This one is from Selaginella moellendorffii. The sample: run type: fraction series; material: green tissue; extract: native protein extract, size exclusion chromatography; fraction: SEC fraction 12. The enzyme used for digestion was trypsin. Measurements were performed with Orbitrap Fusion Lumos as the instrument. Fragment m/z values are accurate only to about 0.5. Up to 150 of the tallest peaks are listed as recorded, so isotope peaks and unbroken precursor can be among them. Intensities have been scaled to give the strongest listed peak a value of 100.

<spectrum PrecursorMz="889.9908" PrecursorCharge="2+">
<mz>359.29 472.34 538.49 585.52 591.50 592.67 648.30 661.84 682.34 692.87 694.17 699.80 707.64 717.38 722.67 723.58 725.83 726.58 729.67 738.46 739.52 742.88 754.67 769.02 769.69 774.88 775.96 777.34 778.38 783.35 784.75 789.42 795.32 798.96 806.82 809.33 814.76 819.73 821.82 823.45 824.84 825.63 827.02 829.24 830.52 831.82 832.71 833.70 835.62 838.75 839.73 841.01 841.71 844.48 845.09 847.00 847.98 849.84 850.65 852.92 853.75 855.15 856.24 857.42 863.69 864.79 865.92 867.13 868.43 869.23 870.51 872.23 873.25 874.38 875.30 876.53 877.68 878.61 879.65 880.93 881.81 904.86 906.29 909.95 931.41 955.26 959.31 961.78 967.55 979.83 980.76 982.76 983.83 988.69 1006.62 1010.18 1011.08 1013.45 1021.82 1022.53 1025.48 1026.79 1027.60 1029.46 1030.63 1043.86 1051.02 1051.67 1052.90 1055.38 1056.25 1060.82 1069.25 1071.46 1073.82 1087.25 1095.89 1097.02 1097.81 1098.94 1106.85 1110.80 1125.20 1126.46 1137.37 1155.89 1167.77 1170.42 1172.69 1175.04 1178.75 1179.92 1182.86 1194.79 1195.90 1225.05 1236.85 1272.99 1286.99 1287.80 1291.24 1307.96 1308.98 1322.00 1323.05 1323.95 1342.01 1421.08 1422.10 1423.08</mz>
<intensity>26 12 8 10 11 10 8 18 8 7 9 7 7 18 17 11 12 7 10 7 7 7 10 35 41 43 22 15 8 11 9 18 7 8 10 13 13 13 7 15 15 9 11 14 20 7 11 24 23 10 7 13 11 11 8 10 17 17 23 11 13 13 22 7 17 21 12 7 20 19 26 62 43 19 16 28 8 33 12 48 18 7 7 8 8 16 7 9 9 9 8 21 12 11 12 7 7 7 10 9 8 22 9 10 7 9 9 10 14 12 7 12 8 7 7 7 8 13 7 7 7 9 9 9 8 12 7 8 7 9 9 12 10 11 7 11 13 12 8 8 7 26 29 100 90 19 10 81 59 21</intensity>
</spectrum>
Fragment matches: 359.29 (y3 +PDK), 472.34 (y4 +I), 585.52 (y5 +I), 722.67 (y6 +H), 835.62 (y7 +I), 982.76 (y8 +F), 1095.89 (y9 +L), 1225.05 (y10 +E), 1322.00 (y11 +P), 725.83 (y12++ +Q), 769.02 (y13++ +S), 1194.79 (b10), 1307.96 (b11 +I), 1421.08 (b12 +I), 538.49 (b5-NH3), 880.93 (precursor-H2O++), 983.83 (y8 isotope), 1195.90 (b10 isotope), 1323.05 (y11 isotope), 1422.10 (b12 isotope)
Candidate peptides:
* LESQPELFIHIIPDK, probability 99%
Molecular formula: C83H131N19O24
Bond coverage: 11 of 14
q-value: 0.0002
Order not shown by the fragments: L1-E2, P13-K15